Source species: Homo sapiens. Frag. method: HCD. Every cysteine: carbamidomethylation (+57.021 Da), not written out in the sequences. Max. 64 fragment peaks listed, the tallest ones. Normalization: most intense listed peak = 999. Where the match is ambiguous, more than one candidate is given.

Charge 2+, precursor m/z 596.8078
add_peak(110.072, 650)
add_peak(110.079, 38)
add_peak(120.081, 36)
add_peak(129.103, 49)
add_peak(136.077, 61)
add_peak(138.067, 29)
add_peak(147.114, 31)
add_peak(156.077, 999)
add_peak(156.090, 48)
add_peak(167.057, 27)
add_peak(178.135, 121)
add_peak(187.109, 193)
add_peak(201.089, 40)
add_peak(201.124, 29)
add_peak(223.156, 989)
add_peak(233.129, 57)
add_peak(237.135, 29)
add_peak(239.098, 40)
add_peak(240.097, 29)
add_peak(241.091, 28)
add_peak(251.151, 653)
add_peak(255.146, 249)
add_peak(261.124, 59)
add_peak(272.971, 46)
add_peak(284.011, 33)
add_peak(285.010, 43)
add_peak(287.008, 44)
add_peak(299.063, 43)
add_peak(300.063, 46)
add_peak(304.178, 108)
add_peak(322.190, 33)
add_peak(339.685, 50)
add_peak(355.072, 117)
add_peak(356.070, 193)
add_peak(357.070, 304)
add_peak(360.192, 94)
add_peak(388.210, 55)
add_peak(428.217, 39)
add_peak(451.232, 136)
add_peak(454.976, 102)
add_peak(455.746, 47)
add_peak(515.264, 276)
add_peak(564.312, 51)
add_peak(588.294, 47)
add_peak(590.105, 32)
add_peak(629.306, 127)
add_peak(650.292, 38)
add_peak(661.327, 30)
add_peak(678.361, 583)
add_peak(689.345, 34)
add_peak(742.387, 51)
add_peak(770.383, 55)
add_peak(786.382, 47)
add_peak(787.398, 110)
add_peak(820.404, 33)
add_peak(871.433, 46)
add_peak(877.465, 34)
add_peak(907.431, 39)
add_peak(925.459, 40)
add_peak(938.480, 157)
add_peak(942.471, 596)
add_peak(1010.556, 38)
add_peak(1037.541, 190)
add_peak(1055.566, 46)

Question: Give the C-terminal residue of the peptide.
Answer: Histidine (H).

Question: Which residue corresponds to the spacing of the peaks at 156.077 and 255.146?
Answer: The gap is 99.069, which matches valine (V), residue mass 99.068.

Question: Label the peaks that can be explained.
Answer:
- immonium H, 110.07
- immonium Y, 136.08
- y1-H2O, 138.07
- y1, 156.08
- int(AE), 201.09
- a2, 223.16
- int(PY-CO), 233.13
- y2-H2O, 237.14
- b2, 251.15
- y2, 255.15
- int(PY), 261.12
- b3-H2O, 304.18
- b3, 322.19
- b6^2, 339.69
- int(PYV), 360.19
- b7^2, 388.21
- int(AELN), 428.22
- b4, 451.23
- y4, 515.26
- b5, 564.31
- precursor-NH3^2, 588.29
- y5, 629.31
- b6-NH3, 661.33
- b6, 678.36
- y6, 742.39
- y7, 871.43
- b8, 938.48
- y8, 942.47
- b9, 1037.54
- y9, 1055.57

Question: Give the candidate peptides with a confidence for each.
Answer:
#1 HIAELNPYVH 0.99

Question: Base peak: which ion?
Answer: m/z 156.077 is identified as y1, representing the last residue (H), charge 1+.

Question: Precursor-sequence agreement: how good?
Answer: m/z (calc) = 596.8091; error = -2.2 ppm.

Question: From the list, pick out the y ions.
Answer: y1, y2, y4, y5, y6, y7, y8 and y9.